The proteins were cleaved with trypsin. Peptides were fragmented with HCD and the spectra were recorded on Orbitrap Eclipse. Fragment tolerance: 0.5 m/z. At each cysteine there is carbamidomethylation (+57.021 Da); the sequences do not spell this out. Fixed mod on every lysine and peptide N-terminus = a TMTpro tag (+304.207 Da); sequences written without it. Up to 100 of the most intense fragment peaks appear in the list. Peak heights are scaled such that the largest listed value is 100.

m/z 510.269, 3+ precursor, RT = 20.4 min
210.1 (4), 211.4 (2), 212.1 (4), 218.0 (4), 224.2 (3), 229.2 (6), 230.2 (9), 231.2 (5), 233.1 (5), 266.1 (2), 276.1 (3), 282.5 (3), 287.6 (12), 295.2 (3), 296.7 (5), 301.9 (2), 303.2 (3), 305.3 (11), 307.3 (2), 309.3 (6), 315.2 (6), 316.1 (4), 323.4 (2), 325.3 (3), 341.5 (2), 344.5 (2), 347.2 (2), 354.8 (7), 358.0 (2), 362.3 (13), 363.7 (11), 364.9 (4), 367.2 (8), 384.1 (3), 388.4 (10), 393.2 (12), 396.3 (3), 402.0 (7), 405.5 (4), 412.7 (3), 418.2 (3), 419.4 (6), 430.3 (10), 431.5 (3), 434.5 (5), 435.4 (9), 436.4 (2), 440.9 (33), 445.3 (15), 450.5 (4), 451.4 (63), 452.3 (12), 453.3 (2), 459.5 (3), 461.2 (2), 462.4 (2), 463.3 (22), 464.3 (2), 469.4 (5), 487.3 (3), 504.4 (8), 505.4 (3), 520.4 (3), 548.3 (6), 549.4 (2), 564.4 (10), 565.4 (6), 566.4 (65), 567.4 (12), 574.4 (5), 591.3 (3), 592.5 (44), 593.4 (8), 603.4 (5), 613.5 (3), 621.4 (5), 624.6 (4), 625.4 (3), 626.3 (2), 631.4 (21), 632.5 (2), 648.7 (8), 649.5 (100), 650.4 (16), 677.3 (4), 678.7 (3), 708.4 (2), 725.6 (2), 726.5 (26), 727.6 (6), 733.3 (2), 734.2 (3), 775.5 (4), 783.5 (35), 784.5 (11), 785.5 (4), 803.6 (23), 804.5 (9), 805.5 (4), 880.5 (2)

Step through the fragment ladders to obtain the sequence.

Precursor m/z 510.269 at 3+ works out to 1527.785 Da neutral mass.

The y series goes from the C-terminus, and its starting value is water plus a proton (19.018):
y1 451.4: +432.4 = K(+304.21)
y2 566.4: +115.0 = D
y3 726.5: +160.1 = C(+57.02)
y4 783.5: +57.0 = G
y5 880.5: +97.0 = P
Gap between the last y ion and the whole peptide (MH+): 648.3 = a gap, not read here

b series, N-terminal residue first, counted from a proton (1.007):
b1 362.3: +361.3 = G with the terminal +304.21
b2 463.3: +101.0 = T
b3 592.5: +129.2 = E
b4 649.5: +57.0 = G
b6 803.6: +154.1 = perhaps G + P (order unknown)
Spacing between the final b ion and MH+ minus water: 707.2 = a gap, not read here

Matched to GTEGPGCDK, 1527.785 Da calc.

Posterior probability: 99%
Matched peaks:
649.5,b4
566.4,y2
451.4,y1
592.5,b3
783.5,y4
440.9,y5(2+)
726.5,y3
803.6,b6
463.3,b2
650.4,b4 13C
445.3,b2-H2O
362.3,b1
452.3,y1 13C
567.4,y2 13C
784.5,y4 13C
363.7,y3(2+)
564.4,a3
435.4,a2
804.5,b6 13C
504.4,p-H2O(3+)
593.4,b3 13C
727.6,y3 13C
464.3,b2 13C
880.5,y5